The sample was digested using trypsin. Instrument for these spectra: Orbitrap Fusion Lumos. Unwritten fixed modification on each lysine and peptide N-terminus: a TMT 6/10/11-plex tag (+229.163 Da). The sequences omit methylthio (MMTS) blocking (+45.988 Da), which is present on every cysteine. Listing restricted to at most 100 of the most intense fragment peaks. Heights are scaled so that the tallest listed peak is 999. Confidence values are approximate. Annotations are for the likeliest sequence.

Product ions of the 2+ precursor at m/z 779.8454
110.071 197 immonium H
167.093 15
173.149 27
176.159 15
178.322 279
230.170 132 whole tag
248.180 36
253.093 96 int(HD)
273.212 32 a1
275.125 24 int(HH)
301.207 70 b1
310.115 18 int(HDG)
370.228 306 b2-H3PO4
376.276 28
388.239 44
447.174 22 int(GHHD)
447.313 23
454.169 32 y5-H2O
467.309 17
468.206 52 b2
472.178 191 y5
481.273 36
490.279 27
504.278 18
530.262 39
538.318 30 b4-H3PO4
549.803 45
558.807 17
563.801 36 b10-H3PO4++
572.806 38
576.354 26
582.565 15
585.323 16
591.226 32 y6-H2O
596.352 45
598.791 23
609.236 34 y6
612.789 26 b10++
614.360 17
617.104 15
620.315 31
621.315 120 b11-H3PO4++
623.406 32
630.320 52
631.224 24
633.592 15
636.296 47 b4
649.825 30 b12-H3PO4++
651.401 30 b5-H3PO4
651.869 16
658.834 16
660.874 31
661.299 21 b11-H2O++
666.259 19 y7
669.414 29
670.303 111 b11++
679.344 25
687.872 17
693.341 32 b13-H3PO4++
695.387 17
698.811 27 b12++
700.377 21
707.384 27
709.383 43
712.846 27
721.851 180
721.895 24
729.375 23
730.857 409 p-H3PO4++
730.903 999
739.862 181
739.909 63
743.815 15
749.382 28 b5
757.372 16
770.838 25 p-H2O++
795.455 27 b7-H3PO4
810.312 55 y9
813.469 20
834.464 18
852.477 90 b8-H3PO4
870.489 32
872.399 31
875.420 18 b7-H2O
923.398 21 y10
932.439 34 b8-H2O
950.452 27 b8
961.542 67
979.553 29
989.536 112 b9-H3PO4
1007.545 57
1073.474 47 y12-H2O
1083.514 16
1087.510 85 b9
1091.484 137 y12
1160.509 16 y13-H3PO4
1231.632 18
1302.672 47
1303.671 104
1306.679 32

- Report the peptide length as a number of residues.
  14 amino acid residues.

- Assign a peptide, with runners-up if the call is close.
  {"AS(ph)PALGSGHHDGSG": "99%"}

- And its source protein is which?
  Mitochondrial import receptor subunit TOM70 (Tomm70, Q9CZW5), residues 93 to 106 (other genes whose proteins hold it: 1).

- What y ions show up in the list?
  y5, y6, y7, y9, y10 and y12.

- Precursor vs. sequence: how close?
  Expected m/z 779.8461; deviation -0.9 ppm.